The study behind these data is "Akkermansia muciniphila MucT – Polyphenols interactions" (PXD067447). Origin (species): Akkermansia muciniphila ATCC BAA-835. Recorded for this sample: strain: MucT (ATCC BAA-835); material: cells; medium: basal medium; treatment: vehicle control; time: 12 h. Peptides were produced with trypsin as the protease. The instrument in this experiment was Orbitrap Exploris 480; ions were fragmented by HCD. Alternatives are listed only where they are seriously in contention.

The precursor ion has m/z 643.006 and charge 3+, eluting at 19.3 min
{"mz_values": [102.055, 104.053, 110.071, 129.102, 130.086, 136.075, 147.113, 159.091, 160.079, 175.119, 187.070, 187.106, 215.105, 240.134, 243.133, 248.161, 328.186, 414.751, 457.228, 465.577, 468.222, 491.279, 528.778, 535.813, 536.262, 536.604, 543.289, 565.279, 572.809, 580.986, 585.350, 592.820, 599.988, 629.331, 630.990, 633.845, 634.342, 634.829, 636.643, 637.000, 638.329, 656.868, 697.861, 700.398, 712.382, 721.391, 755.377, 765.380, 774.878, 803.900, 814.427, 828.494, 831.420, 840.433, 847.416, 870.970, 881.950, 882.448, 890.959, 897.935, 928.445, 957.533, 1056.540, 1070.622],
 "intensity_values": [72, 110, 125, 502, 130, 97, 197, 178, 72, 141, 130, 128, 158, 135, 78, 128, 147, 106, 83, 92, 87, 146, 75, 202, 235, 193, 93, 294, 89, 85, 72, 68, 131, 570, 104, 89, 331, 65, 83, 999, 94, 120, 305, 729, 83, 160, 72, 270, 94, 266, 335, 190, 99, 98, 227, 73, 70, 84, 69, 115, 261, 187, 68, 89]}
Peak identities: 102.055 is a1+, 104.053 is imm(M), 129.102 is y1-H2O+, 130.086 is y1-NH3+, 136.075 is imm(Y), 147.113 is y1+, 159.091 is imm(W), 187.070 is b2+, 243.133 is int(EL), 248.161 is y2+, 468.222 is b4-H2O+, 491.279 is b8-H2O++, 528.778 is y9++, 543.289 is y13+++, 572.809 is b9-H2O++, 580.986 is y14+++, 592.820 is y10++, 599.988 is y15+++, 634.342 is y6+, 637.000 is precursor-H2O+++, 638.329 is b10-H2O++, 656.868 is y11++, 712.382 is y12-H2O++, 721.391 is y12++, 765.380 is y7+, 774.878 is b13-H2O++, 814.427 is y13++, 831.420 is b14-H2O++, 840.433 is b14++, 870.970 is y14++, 881.950 is b15-H2O++, 882.448 is b15-H2O++ 13C, 890.959 is b15++, 928.445 is y8+, 1056.540 is y9+
Matches:
- EGLWEKKKYMGSELTK | very strong, 99%
Mods: none
Chemical formula: C87H139N21O26S
Calculated mass: 1925.9921 Da
Bond coverage: 12 of 15
Source protein: D-3-phosphoglycerate dehydrogenase (Amuc_0705, B2UQ07)
Protein positions: 124-139
Organism: Akkermansia muciniphila
Neutral mass: 1925.996 Da
Stretches of unproven order: G11-L14
Likely interfering peptide: DVLEKPEVISR (2+, m/z 642.86): 175.119 is y1+, 215.105 is b2+, 328.186 is b3+, 457.228 is b4+, 700.398 is y6+, 828.494 is y7+, 957.533 is y8+, 1070.622 is y9+